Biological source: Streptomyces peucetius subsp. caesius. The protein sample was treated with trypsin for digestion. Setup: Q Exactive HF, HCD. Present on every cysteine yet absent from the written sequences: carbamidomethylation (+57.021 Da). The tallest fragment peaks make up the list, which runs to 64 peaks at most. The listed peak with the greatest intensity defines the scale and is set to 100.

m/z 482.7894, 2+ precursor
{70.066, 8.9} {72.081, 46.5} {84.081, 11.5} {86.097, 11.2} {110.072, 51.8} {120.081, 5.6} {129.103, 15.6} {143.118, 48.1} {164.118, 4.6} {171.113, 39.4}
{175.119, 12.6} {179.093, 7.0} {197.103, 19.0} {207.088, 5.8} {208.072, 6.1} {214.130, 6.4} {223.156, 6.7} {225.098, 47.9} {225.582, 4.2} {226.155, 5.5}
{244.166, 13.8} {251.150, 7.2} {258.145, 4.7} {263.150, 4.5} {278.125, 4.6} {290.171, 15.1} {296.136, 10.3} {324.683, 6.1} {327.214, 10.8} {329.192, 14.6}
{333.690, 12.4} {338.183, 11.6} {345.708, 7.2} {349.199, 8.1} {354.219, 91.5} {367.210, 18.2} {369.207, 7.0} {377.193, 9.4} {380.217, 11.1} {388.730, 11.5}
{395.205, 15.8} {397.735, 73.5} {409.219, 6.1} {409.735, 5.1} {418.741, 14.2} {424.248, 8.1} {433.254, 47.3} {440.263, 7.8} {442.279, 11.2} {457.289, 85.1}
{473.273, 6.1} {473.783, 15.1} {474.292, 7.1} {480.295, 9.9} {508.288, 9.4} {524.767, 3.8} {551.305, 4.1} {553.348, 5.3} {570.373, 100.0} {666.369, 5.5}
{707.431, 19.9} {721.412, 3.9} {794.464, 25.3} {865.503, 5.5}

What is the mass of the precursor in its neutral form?
Neutral mass = 2 × (m/z − 1.00728) = 963.564 Da.

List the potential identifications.
VASHLGRPK - very high, 99%

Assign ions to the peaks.
P immonium (70.066) | V immonium (72.081) | K-NH3 immonium (84.081) | L/I immonium (86.097) | H immonium (110.072) | y1-H2O (129.103) | a2 (143.118) | b2 (171.113) | int. SH-CO (197.103) | int. SH-H2O (207.088) | int. GR (214.130) | int. HL-CO (223.156) | int. SH (225.098) | y2-H2O (226.155) | y2 (244.166) | int. HL (251.150) | b3 (258.145) | int. ASH-H2O (278.125) | int. ASH (296.136) | int. LGR (327.214) | int. SHL (338.183) | y6-NH3 2+ (345.708) | y6 2+ (354.219) | a4 (367.210) | b4-H2O (377.193) | y7-H2O 2+ (388.730) | b4 (395.205) | y7 2+ (397.735) | int. ASHL (409.219) | b8 2+ (409.735) | y8-H2O 2+ (424.248) | y8 2+ (433.254) | y4-NH3 (440.263) | y4 (457.289) | parent-H2O 2+ (473.783) | a5 (480.295) | b5 (508.288) | y5-NH3 (553.348) | y5 (570.373) | y6 (707.431) | b7 (721.412) | y7 (794.464) | y8 (865.503)